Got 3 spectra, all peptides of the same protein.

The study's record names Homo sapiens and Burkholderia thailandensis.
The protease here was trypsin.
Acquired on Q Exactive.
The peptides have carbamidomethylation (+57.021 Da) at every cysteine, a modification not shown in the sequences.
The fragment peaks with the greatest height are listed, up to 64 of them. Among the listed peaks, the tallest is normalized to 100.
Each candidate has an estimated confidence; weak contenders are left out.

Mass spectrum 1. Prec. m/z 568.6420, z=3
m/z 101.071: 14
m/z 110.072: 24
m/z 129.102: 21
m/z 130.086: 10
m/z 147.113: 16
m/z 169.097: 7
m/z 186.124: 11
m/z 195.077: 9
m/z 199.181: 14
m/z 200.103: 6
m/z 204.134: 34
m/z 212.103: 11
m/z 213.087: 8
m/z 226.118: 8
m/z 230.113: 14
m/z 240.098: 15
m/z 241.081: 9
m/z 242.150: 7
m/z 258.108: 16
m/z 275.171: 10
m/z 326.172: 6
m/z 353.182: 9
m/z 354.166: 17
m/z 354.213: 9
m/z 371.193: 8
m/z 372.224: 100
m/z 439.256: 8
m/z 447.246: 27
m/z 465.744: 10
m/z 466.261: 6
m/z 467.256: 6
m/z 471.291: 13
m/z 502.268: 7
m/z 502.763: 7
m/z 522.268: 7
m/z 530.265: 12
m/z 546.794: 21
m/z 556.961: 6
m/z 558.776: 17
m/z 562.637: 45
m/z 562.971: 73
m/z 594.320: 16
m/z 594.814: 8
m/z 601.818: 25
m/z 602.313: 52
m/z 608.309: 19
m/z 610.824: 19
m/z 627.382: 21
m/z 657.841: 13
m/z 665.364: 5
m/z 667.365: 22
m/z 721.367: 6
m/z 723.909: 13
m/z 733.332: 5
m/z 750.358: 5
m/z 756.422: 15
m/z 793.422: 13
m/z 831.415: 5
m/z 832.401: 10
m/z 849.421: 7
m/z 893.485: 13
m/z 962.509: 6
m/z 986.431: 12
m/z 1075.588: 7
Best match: QELIQAQHEGVVPAGK 0.99
Ion assignments:
  101.071 a1+
  110.072 imm. H
  129.102 y1-H2O+
  130.086 y1-NH3+
  147.113 y1+
  169.097 internal PA
  186.124 y2-H2O+
  200.103 internal QA
  204.134 y2+
  226.118 internal PAG
  230.113 a2+
  240.098 b2-H2O+
  241.081 b2-NH3+
  242.150 internal IQ
  258.108 b2+
  275.171 y3+
  353.182 b3-H2O+
  354.166 b3-NH3+
  354.213 y4-H2O+
  371.193 b3+
  372.224 y4+
  447.246 y9++
  465.744 b8-H2O++
  466.261 b4-H2O+
  471.291 y5+
  502.268 y10-H2O++
  502.763 y10-NH3++
  530.265 b9-H2O++
  546.794 y11++
  558.776 b10-H2O++
  562.637 parent-H2O+++
  562.971 parent-NH3+++
  594.320 b5-H2O+
  601.818 y12-H2O++
  602.313 y12-NH3++
  608.309 b11-H2O++
  610.824 y12++
  627.382 y7+
  657.841 b12-H2O++
  665.364 b6-H2O+
  667.365 y13++
  723.909 y14++
  756.422 y8+
  793.422 b7-H2O+
  893.485 y9+

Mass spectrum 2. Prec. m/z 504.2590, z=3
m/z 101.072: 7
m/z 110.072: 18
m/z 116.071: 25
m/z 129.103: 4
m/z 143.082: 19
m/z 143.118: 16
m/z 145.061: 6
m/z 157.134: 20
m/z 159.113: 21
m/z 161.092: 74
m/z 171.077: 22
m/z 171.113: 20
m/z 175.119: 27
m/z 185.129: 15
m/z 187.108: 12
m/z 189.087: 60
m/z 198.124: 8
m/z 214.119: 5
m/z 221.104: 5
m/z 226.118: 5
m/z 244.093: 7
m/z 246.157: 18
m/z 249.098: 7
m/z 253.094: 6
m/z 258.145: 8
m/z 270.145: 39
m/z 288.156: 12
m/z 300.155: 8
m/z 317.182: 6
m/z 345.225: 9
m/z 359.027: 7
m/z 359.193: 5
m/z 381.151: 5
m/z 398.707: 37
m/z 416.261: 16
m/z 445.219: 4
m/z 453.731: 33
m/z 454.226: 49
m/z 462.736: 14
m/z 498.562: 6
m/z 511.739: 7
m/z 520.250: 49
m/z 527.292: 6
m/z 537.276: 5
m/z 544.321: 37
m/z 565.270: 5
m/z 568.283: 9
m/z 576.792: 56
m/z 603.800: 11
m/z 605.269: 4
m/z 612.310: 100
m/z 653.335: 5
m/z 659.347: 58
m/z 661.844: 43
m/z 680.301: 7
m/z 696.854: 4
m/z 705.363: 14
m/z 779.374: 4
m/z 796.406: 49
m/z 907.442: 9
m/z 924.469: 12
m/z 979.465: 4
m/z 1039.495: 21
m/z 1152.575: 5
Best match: TSVALDQHDQAVAR 0.99
Ion assignments:
  101.072 imm. Q
  110.072 imm. H
  143.118 internal VA-CO
  157.134 internal AL-CO
  159.113 internal SV-CO
  161.092 a2+
  171.077 b2-H2O+
  171.113 internal VA
  175.119 y1+
  185.129 internal AL
  187.108 internal SV
  189.087 b2+
  244.093 internal DQ
  246.157 y2+
  253.094 internal HD
  258.145 internal SVA
  270.145 b3-H2O+
  288.156 b3+
  300.155 internal ALD
  345.225 y3+
  359.193 b4+
  381.151 internal DQH
  398.707 y7++
  416.261 y4+
  453.731 y8-H2O++
  454.226 y8-NH3++
  462.736 y8++
  511.739 y9-NH3++
  520.250 y9++
  527.292 y5-NH3+
  544.321 y5+
  568.283 y10-NH3++
  576.792 y10++
  603.800 y11-NH3++
  612.310 y11++
  653.335 y12-NH3++
  659.347 y6+
  661.844 y12++
  696.854 y13-NH3++
  705.363 y13++
  779.374 y7-NH3+
  796.406 y7+
  907.442 y8-NH3+
  924.469 y8+
  1039.495 y9+
  1152.575 y10+

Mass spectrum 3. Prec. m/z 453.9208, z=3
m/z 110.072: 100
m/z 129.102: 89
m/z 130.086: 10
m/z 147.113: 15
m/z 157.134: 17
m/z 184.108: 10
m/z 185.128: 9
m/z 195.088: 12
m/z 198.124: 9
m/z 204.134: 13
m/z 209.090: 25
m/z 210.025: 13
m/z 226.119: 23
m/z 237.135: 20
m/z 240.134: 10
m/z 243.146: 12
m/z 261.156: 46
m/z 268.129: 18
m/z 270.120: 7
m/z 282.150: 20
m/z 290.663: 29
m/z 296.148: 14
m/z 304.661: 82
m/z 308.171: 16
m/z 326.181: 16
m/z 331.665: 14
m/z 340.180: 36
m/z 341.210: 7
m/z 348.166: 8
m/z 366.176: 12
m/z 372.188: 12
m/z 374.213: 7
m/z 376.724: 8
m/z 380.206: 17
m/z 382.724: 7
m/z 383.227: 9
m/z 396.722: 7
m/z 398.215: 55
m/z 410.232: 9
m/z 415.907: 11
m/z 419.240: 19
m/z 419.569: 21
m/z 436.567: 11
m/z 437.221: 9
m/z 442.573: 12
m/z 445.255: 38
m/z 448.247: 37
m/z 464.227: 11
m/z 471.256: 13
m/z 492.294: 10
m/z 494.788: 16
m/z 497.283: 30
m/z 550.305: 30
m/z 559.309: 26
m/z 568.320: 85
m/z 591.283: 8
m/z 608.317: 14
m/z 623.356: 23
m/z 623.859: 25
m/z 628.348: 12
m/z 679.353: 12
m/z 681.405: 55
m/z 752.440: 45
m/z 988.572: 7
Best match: NKEVHAIAVHGGK 0.99
Ion assignments:
  110.072 imm. H
  129.102 y1-H2O+
  130.086 y1-NH3+
  147.113 y1+
  157.134 internal AI-CO
  185.128 internal AI
  195.088 internal HG
  204.134 y2+
  226.119 b2-NH3+
  237.135 internal VH
  243.146 b2+
  261.156 y3+
  296.148 b5-NH3++
  304.661 b5++
  308.171 internal VHA
  331.665 b6-NH3++
  340.180 b6++
  341.210 y7++
  348.166 internal EVH-H2O
  366.176 internal EVH
  372.188 b3+
  376.724 y8++
  380.206 y4-H2O+
  396.722 b7++
  398.215 y4+
  415.907 y12+++
  445.255 y9++
  448.247 parent-NH3+++
  471.256 b4+
  494.788 y10++
  497.283 y5+
  550.305 b10++
  559.309 y11++
  568.320 y6+
  591.283 b5-NH3+
  608.317 b5+
  623.356 y12++
  623.859 y12++ 13C
  679.353 b6+
  681.405 y7+
  752.440 y8+
  988.572 y10+

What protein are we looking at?
DUF4148 domain-containing protein (C7S16_4236, A0AAW9CM06, Burkholderia thailandensis).

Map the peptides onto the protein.
QELIQAQHEGVVPAGK (36-51), NKEVHAIAVHGGK (64-76), TSVALDQHDQAVAR (77-90).

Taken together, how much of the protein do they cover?
The coverage comes to 43 of 90 residues, or 48%.